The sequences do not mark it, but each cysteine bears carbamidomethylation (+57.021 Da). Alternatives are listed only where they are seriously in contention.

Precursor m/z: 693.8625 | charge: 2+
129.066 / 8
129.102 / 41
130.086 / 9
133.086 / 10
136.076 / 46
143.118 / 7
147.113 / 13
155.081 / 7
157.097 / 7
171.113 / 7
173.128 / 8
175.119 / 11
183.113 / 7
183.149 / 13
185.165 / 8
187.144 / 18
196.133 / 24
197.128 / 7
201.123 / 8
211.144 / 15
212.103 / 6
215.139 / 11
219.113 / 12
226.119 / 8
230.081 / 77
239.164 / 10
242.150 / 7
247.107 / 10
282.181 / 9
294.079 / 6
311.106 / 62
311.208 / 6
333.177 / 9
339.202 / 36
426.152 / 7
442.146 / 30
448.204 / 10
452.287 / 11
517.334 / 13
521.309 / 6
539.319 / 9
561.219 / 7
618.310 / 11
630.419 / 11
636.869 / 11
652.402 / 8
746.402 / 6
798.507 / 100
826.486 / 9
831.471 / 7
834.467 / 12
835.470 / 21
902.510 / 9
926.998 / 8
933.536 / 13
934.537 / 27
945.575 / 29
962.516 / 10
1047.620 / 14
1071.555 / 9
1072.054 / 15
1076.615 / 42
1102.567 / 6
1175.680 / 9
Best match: YM(ox)MFPALGSLLK (0.99)
Elemental formula: C65H103N13O16S2
Mass error: +1.2 ppm
Neutral mass: 1385.710 Da
Peptide ends: one end was not made by the enzyme
Order taken from the database: Y1-M2, P5-A6, G8-L11
Assigned peaks: 129.102 -> y1-H2O | 130.086 -> y1-NH3 | 136.076 -> imm(Y) | 147.113 -> y1 | 242.150 -> internal ALG | 247.107 -> b2-CH4SO | 282.181 -> internal PAL | 311.106 -> b2 | 339.202 -> internal PALG | 426.152 -> internal M(ox)MF | 442.146 -> b3 | 517.334 -> y5 | 539.319 -> internal PALGSL | 630.419 -> y6 | 798.507 -> y8 | 945.575 -> y9 | 1076.615 -> y10

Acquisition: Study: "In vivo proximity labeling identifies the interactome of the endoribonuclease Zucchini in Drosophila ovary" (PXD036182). Sample origin: Drosophila melanogaster. Recorded for this sample: material: ovary; genotype: transgenic Zucchini-TurboID; treatment: bait: Zucchini-TurboID; extract: streptavidin-enriched biotinylated peptides. Digestion was done with trypsin. Note that the data were acquired on Orbitrap Eclipse with HCD fragmentation.